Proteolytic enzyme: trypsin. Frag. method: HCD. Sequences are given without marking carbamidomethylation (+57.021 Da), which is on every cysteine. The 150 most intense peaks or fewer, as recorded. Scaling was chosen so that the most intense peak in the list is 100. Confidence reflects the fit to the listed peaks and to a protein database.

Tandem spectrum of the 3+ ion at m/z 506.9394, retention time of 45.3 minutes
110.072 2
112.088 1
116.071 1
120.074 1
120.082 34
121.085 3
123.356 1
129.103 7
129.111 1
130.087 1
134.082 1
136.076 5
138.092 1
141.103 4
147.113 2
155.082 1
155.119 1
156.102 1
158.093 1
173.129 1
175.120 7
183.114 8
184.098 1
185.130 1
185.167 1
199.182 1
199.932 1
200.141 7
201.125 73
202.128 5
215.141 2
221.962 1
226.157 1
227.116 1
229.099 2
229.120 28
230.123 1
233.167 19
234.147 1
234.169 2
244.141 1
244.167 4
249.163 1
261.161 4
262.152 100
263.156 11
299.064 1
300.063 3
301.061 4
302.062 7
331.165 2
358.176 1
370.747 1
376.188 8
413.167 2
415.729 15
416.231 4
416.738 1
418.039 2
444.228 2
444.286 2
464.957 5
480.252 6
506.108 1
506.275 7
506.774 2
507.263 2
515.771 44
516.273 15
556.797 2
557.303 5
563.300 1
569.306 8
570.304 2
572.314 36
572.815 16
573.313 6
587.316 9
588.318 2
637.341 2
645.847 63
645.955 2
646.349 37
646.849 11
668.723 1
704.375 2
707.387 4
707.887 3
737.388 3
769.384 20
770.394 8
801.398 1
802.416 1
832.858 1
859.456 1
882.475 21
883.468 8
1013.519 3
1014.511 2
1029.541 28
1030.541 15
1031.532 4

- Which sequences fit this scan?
  N(+0.98)LFIAESRPLDSR (almost certain, 99%)

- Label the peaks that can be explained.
  imm R-17 112.088 | imm F 120.082 | imm F+i 121.085 | y1-17 158.093 | y1 175.120 | internal-IA 185.130 | a2 201.125 | a2+i 202.128 | b2 229.120 | b2+i 230.123 | internal-LF-28 233.167 | internal-LF-28+i 234.169 | y2-18 244.141 | internal-LF 261.161 | y2 262.152 | y2+i 263.156 | b3-18 358.176 | b3 376.188 | y7(2+) 415.729 | y7(2+)+i 416.231 | y8(2+) 480.252 | y9(2+) 515.771 | y9(2+)+i 516.273 | b10-17(2+) 563.300 | y5-18 569.306 | y5-18+i 570.304 | y10(2+) 572.314 | y10(2+)+i 572.815 | y10(2+)+2i 573.313 | y5 587.316 | y5+i 588.318 | y11(2+) 645.847 | y11(2+)+i 646.349 | y11(2+)+2i 646.849 | b9 1029.541 | b9+i 1030.541

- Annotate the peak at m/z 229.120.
  It is b2 at m/z 229.120: the first 2 residues (NL), charge 1+.

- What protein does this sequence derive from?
  Protocadherin alpha-7 (PCDHA7, Q9UN72), residues 139 to 151; the same sequence is also encoded elsewhere (other genes: 1).